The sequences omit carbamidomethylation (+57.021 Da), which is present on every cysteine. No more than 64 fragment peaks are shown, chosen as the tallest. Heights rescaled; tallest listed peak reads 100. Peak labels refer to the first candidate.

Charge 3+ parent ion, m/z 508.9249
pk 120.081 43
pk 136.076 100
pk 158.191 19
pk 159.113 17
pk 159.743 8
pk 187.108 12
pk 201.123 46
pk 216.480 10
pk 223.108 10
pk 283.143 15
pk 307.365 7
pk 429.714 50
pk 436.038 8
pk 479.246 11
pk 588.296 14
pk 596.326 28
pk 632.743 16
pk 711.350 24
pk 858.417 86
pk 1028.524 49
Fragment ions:
ion	m/z
y6	596.326
y7 +D	711.350
y8 +F	858.417
y8²⁺	429.714
y9²⁺ +V	479.246
y10 +A	1028.524
y11²⁺ +F	588.296
b2 +VS	187.108
a2	159.113
Imm-F	120.081
Imm-Y	136.076
Peptide matches:
#1 VSYFAVFDGHGGIR: 99%
Modifications: none | Precursor mass error: +0.5 ppm | Explained intensity: 76% | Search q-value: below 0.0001 | Taxon: Homo sapiens | Order not shown by the fragments: V1-S2, G9-R14

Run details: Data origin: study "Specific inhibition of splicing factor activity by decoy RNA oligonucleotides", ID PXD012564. Source species: Homo sapiens. Sample conditions: strain: HEK293; material: nuclear extract; extract: biotinylated RNA oligonucleotide pull-down. Protein cleavage by trypsin. Acquisition was done on Q Exactive. Fragment peaks have been charge-reduced to 1+ wherever their charge could be determined.